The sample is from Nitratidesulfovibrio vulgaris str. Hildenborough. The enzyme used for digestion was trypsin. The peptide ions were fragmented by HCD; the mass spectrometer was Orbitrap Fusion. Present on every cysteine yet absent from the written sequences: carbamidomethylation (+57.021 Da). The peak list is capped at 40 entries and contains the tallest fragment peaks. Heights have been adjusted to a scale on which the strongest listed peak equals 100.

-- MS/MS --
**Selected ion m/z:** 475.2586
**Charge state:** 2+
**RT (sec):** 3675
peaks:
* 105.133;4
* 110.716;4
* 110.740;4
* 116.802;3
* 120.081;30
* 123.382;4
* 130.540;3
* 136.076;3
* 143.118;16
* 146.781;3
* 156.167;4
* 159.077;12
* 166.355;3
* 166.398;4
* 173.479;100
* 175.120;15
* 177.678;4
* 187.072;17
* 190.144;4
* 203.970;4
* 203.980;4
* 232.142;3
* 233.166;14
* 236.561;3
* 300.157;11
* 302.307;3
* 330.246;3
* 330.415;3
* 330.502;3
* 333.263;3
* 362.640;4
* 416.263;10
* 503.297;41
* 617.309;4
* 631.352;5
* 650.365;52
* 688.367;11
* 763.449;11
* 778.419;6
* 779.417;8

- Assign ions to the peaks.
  [(175.120, "y1+ +R"), (232.142, "y2+ +G"), (416.263, "y4+ +AI"), (503.297, "y5+ +S"), (650.365, "y6+ +F"), (763.449, "y7+ +L"), (187.072, "b2+ +DA"), (300.157, "b3+ +L"), (159.077, "a2+"), (120.081, "imm F")]

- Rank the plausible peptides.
  DALFSAIGR
Chance of being right: 99%

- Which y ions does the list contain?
  y1, y2, y4, y5, y6 and y7.

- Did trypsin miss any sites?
  No, none.

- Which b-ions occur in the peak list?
  b2 and b3.